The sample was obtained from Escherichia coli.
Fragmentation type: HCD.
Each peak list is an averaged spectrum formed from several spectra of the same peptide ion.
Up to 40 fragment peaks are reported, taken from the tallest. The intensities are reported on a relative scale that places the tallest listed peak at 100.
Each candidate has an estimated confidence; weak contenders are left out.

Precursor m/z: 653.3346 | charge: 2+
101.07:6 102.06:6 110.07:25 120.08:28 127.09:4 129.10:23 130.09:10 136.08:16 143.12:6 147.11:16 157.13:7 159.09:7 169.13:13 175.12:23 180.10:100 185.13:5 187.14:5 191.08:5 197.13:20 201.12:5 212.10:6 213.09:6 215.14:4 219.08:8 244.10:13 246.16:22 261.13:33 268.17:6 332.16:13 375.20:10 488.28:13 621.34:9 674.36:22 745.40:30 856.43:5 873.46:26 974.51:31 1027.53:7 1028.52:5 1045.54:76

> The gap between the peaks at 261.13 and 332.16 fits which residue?
That is a gap of 71.03, so it matches alanine (A) (residue mass 71.04).

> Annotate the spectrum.
101.07	immonium Q
102.06	immonium E
159.09	immonium W
175.12	y1
191.08	M[Oxidation]A-28 internal
197.13	b2-64
219.08	M[Oxidation]A internal
246.16	y2
261.13	b2
268.17	b3-64
332.16	b3
375.20	y3
488.28	y4
621.34	prec-64^2
674.36	y5
745.40	y6
856.43	y7-17
873.46	y7
974.51	y8
1027.53	y9-18
1028.52	y9-17
1045.54	y9

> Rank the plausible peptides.
1. LM[Oxidation]ATQAWLEAR: 0.99